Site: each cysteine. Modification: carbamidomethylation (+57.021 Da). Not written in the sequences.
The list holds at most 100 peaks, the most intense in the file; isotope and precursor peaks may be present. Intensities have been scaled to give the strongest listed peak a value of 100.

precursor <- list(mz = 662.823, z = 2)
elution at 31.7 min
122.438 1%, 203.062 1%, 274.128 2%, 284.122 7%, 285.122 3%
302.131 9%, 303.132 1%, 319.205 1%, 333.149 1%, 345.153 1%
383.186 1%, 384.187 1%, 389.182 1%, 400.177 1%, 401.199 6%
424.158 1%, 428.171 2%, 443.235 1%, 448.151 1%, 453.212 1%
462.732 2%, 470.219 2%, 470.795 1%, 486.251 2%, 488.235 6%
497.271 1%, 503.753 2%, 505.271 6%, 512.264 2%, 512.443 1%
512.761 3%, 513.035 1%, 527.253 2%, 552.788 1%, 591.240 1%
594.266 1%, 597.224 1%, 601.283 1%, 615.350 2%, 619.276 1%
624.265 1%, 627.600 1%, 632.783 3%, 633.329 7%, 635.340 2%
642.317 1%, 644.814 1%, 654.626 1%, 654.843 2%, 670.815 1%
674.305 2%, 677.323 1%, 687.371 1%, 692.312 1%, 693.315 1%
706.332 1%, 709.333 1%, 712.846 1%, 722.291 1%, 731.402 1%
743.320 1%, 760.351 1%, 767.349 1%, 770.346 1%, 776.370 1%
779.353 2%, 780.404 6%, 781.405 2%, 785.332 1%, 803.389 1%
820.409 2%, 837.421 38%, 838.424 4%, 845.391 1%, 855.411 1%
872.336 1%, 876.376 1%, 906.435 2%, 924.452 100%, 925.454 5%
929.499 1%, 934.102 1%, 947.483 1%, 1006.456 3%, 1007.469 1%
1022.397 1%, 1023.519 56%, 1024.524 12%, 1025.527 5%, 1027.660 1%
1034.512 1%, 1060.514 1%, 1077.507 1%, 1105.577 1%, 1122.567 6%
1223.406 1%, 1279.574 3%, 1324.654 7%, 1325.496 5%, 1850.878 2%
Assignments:
| m/z | ion |
|---|---|
| 505.271 | y4 |
| 633.329 | y5 +Q |
| 780.404 | y6 +F |
| 837.421 | y7 +G |
| 924.452 | y8 +S |
| 462.732 | y8 2+ |
| 1023.519 | y9 +V |
| 512.264 | y9 2+ |
| 1122.567 | y10 +V |
| 203.062 | b2 +DS |
| 302.131 | b3 +V |
| 401.199 | b4 +V |
| 488.235 | b5 +S |
| 692.312 | b7 +GF |
| 1006.456 | b9 +QW |
| 1077.507 | b10 +A |
| 820.409 | y7-NH3 |
| 906.435 | y8-H2O |
| 503.753 | y9-NH3 2+ |
| 1105.577 | y10-NH3 |
| 552.788 | y10-H2O 2+ |
| 284.122 | b3-H2O |
| 383.186 | b4-H2O |
| 470.219 | b5-H2O |
| 527.253 | b6-H2O |
| 674.305 | b7-H2O |
| 303.132 | b3 M+1 |
| 693.315 | b7 M+1 |
| 781.405 | y6 M+1 |
| 838.424 | y7 M+1 |
| 925.454 | y8 M+1 |
| 1024.524 | y9 M+1 |
| 1025.527 | y9 M+2 |
Likeliest peptide: DSVVSGFQWATK
ID confidence: 99%
PTMs: none; Calculated mass: 1323.6459 Da; Share of listed intensity explained: 77%; Species: Periconia digitata; Precursor neutral mass: 1323.631 Da; Stretches of unproven order: D1-S2, T11-K12

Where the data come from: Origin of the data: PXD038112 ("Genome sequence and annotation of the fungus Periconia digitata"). Sample organism: Periconia digitata. Sample details: strain: Y3 (CNCM I-4278); material: mycelium. Cleavage enzyme: trypsin. Recorded on timsTOF Pro.